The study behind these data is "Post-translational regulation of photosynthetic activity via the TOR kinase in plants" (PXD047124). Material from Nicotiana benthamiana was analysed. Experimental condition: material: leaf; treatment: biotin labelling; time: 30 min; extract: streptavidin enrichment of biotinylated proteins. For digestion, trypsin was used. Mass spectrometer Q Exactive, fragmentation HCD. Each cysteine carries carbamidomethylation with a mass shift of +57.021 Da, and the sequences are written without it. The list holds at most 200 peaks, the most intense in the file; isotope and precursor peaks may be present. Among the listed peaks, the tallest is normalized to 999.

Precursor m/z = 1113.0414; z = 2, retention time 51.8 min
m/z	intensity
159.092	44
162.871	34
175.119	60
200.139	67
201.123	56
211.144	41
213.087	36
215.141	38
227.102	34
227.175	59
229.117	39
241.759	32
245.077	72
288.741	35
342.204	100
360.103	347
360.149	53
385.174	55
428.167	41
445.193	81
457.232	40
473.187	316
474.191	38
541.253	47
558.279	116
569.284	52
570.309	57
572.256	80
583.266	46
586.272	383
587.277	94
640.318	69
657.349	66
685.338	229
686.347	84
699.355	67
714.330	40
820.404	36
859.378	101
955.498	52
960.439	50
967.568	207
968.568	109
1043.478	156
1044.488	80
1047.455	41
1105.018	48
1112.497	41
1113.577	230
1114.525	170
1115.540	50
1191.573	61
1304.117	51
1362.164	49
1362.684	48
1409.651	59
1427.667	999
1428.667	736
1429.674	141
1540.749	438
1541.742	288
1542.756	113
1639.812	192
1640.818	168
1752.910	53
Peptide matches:
  DEDLLVLPTDAALFEDSSFK - 90%
Error: -4.7 ppm
Explained intensity: 69%
Order not fixed by the main ion series: D1-E2, P8-L13, F14-E15, D16-K20
Peak assignments: 1427.67 [y13]; 1428.67 [y13 iso1]; 1540.75 [y14]; 586.27 [b5]; 360.10 [b3]; 473.19 [b4]; 1541.74 [y14 iso1]; 685.34 [b6]; 1639.81 [y15]; 1640.82 [y15 iso1]; 1429.67 [y13 iso2]; 558.28 [a5]; 1542.76 [y14 iso2]; 859.38 [y7]; 342.20 [DLL internal]; 587.28 [b5 iso1]; 686.35 [b6 iso1]; 445.19 [a4]; 245.08 [b2]; 227.18 [LL internal]; 1409.65 [y13-H2O]; 201.12 [DL-CO internal]; 1752.91 [y16]; 583.27 [y5]; 211.14 [LP internal]; 714.33 [y13^2]; 229.12 [DL internal]; 474.19 [b4 iso1]; 820.40 [y15^2]